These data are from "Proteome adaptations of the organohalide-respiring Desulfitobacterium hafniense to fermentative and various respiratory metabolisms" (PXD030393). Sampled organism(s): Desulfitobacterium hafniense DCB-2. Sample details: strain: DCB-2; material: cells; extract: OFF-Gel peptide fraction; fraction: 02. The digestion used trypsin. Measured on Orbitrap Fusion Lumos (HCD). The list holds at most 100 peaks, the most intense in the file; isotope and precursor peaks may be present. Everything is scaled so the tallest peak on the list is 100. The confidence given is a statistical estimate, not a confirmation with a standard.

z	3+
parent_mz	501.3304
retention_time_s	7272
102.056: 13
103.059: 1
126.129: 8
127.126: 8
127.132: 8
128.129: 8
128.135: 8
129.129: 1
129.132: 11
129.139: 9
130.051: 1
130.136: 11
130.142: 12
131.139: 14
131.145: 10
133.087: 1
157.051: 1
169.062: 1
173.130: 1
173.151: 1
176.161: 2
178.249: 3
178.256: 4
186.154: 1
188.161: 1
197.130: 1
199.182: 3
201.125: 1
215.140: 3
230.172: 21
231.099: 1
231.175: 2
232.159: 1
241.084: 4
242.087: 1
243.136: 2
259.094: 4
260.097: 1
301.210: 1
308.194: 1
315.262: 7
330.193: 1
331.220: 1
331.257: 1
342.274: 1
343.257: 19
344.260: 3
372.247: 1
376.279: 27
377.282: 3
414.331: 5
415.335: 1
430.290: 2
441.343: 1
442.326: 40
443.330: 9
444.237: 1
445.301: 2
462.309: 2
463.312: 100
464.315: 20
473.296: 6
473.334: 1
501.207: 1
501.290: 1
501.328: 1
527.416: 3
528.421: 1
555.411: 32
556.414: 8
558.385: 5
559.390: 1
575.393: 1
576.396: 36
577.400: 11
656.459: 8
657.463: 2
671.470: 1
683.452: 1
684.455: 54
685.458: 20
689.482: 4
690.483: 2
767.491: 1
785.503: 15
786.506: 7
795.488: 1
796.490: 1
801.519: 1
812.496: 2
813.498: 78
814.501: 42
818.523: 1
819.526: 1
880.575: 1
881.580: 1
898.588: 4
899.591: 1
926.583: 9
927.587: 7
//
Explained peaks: {"376.279": "y1 +K(+229.16)", "463.312": "y2 +S", "232.159": "y2++", "576.396": "y3 +L", "689.482": "y4 +L", "818.523": "y5 +E", "343.257": "b1 +(+229.16)-L", "442.326": "b2 +V", "555.411": "b3 +L", "684.455": "b4 +E", "813.498": "b5 +E", "926.583": "b6 +L", "445.301": "y2-H2O", "558.385": "y3-H2O", "671.470": "y4-H2O", "795.488": "b5-H2O", "315.262": "a1", "414.331": "a2", "527.416": "a3", "656.459": "a4", "785.503": "a5", "898.588": "a6", "501.328": "p+++", "173.130": "internal LS-CO", "201.125": "internal LS", "215.140": "internal LE-CO", "231.099": "internal EE-CO", "241.084": "internal EE-H2O", "243.136": "internal LE", "259.094": "internal EE", "102.056": "immonium E", "230.172": "tag ion", "126.129": "reporter ion", "127.126": "reporter ion", "127.132": "reporter ion", "128.129": "reporter ion", "128.135": "reporter ion", "129.129": "reporter ion", "129.132": "reporter ion", "129.139": "reporter ion", "130.136": "reporter ion", "130.142": "reporter ion", "131.139": "reporter ion", "131.145": "reporter ion", "103.059": "immonium E iso1", "231.175": "tag ion iso1", "242.087": "internal EE-H2O iso1", "260.097": "internal EE iso1", "344.260": "b1 iso1", "377.282": "y1 iso1", "415.335": "a2 iso1", "443.330": "b2 iso1", "464.315": "y2 iso1", "528.421": "a3 iso1", "556.414": "b3 iso1", "559.390": "y3-H2O iso1", "577.400": "y3 iso1", "657.463": "a4 iso1", "685.458": "b4 iso1", "690.483": "y4 iso1", "786.506": "a5 iso1", "796.490": "b5-H2O iso1", "814.501": "b5 iso1", "819.526": "y5 iso1", "899.591": "a6 iso1", "927.587": "b6 iso1"}
Proposed peptide: (+229.16)-LVLEELLSK(+229.16)
Probability: 0.99
Next best: none
PTMs: a TMT 6/10/11-plex tag on the N-terminus and a TMT 6/10/11-plex tag on K9 | Molecular formula: C64[13C]8H126N12[15N]2O19 | Theoretical neutral mass: 1500.9533 Da | Backbone bonds with an ion: 8 of 8 | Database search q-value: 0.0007 | Protein: Acetolactate synthase (Dhaf_2482, B8FU96) | Protein's organism: Desulfitobacterium hafniense | Observed mass: 1500.969 Da | Residues whose order the peaks leave open: none